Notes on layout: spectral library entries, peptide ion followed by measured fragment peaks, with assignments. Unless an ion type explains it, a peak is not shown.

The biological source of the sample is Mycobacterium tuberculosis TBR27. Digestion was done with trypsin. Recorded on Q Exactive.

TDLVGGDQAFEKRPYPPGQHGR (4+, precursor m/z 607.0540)
[120.08, 5] "immonium F",
[136.08, 6] "immonium Y",
[175.12, 15] "y1",
[185.16, 40] "internal-LV-CO",
[189.09, 30] "a2",
[201.12, 16] "internal-DL-CO",
[213.16, 6] "internal-LV",
[217.08, 80] "b2",
[229.12, 5] "internal-DL",
[230.08, 15] "internal-GGD",
[244.09, 12] "internal-DQ",
[301.11, 5] "internal-GDQ",
[330.17, 54] "b3",
[374.70, 22] "y7²⁺",
[582.80, 12] "y10²⁺",
[628.31, 5] "y16³⁺",
[628.65, 10] "y16³⁺ M+1",
[646.85, 36] "y11²⁺",
[647.35, 46] "y11²⁺ M+1",
[651.33, 37] "y6",
[666.33, 61] "y18³⁺",
[666.66, 100] "y18³⁺ M+1",
[699.35, 24] "y19³⁺",
[699.68, 45] "y19³⁺ M+1",
[711.38, 16] "y12²⁺",
[711.88, 18] "y12²⁺ M+1",
[748.39, 22] "y7",
[784.91, 49] "y13²⁺",
[785.41, 63] "y13²⁺ M+1",
[820.42, 42] "y14²⁺",
[820.93, 67] "y14²⁺ M+1",
[875.94, 14] "y15-NH3²⁺",
[970.48, 12] "y17²⁺",
[970.98, 15] "y17²⁺ M+1",
[990.48, 5] "y18-NH3²⁺",
[998.99, 41] "y18²⁺",
[999.49, 69] "y18²⁺ M+1",
[1008.50, 19] "y9",
[1048.53, 5] "y19²⁺",
[1049.03, 13] "y19²⁺ M+1"
Match probability: 0.99

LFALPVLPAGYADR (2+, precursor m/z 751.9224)
[120.08, 6] "immonium F",
[136.08, 2] "immonium Y",
[157.13, 2] "internal-AL-CO",
[169.13, 7] "internal-PV-CO",
[175.12, 11] "y1",
[183.15, 1] "internal-LP-CO",
[185.13, 1] "internal-AL",
[191.12, 1] "internal-FA-CO",
[197.13, 14] "internal-PV",
[211.14, 1] "internal-LP",
[219.11, 3] "internal-FA",
[226.12, 2] "internal-PAG",
[233.16, 26] "a2",
[261.16, 62] "b2",
[310.21, 9] "internal-LPV",
[332.20, 74] "b3",
[361.19, 2] "y3",
[375.18, 3] "y7²⁺",
[381.25, 1] "internal-ALPV",
[389.18, 1] "internal-PAGY",
[417.29, 5] "a4",
[423.30, 1] "internal-LPVL",
[429.25, 1] "internal-FALP",
[431.73, 3] "y8²⁺",
[445.28, 3] "b4",
[524.25, 1] "y4",
[529.78, 2] "y10²⁺",
[575.24, 2] "internal-PAGYAD",
[581.27, 2] "y5",
[641.40, 2] "b6",
[652.31, 2] "y6",
[731.34, 1] "y7-H2O",
[732.32, 3] "y7-NH3",
[749.36, 40] "y7",
[862.44, 9] "y8",
[961.51, 5] "y9",
[1040.56, 1] "y10-H2O",
[1041.54, 2] "y10-NH3",
[1058.56, 100] "y10",
[1171.64, 3] "y11",
[1242.68, 4] "y12"
Match probability: 0.99

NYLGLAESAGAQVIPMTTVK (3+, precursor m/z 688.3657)
[129.07, 4] "internal-AG",
[129.10, 5] "y1-H2O",
[130.09, 4] "y1-NH3",
[136.08, 14] "immonium Y",
[147.11, 6] "y1",
[171.11, 5] "internal-LG",
[200.10, 6] "internal-AQ",
[201.09, 6] "internal-AE",
[228.13, 3] "internal-QV",
[229.10, 6] "internal-PM",
[233.09, 7] "internal-MT",
[246.18, 4] "y2",
[250.12, 40] "a2",
[257.12, 7] "internal-GAQ",
[278.11, 18] "b2",
[312.14, 5] "internal-PMT-H2O",
[330.15, 10] "internal-PMT",
[338.69, 14] "y6²⁺",
[347.23, 7] "y3",
[373.19, 4] "b3-H2O",
[391.20, 22] "b3",
[431.20, 12] "b4-NH3",
[448.22, 7] "b4",
[448.28, 10] "y4",
[530.26, 6] "internal-PMTTV",
[561.30, 6] "b5",
[579.32, 5] "y5",
[615.32, 4] "b6-NH3",
[658.36, 5] "y6-H2O",
[676.37, 100] "y6",
[789.45, 36] "y7",
[830.40, 4] "b8-H2O",
[888.52, 16] "y8",
[889.54, 8] "y8 M+1",
[959.45, 4] "b10-NH3",
[976.48, 6] "b10",
[999.56, 4] "y9-NH3",
[1016.58, 6] "y9",
[1144.64, 5] "y11"
Match probability: 0.99

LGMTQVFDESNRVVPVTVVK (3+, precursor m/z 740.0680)
[120.08, 16] "immonium F",
[129.10, 56] "y1-H2O",
[130.09, 46] "y1-NH3",
[143.12, 19] "a2",
[147.11, 83] "y1",
[161.07, 12] "internal-GM-CO",
[169.13, 27] "internal-VP-CO",
[171.11, 55] "b2",
[183.11, 14] "internal-VT-H2O",
[189.07, 15] "internal-GM",
[197.13, 33] "internal-VP",
[201.12, 18] "internal-VT",
[205.10, 19] "internal-MT-CO",
[212.10, 20] "internal-TQ-H2O",
[215.08, 19] "internal-MT-H2O",
[228.17, 12] "y2-H2O",
[230.11, 79] "internal-TQ",
[233.10, 25] "internal-MT",
[246.18, 100] "y2",
[272.11, 24] "internal-GMT-H2O",
[280.17, 94] "internal-PVT-H2O",
[290.12, 31] "internal-GMT",
[298.18, 58] "internal-PVT",
[302.15, 23] "b3",
[329.18, 17] "internal-TQV",
[345.25, 25] "y3",
[361.15, 16] "internal-MTQ",
[385.19, 29] "b4-H2O",
[397.24, 26] "internal-VPVT",
[403.20, 25] "b4",
[446.30, 35] "y4",
[496.31, 14] "internal-PVTVV",
[513.25, 12] "b5-H2O",
[599.37, 14] "y11²⁺",
[612.31, 12] "b6-H2O",
[642.42, 87] "y6",
[663.89, 36] "y12²⁺",
[721.40, 23] "y13²⁺",
[794.94, 98] "y14²⁺",
[844.47, 84] "y15²⁺",
[899.99, 22] "y16-NH3²⁺",
[908.50, 37] "y16²⁺",
[959.03, 42] "y17²⁺",
[1053.06, 15] "y19²⁺",
[1053.56, 33] "y19²⁺ M+1"
Match probability: 0.99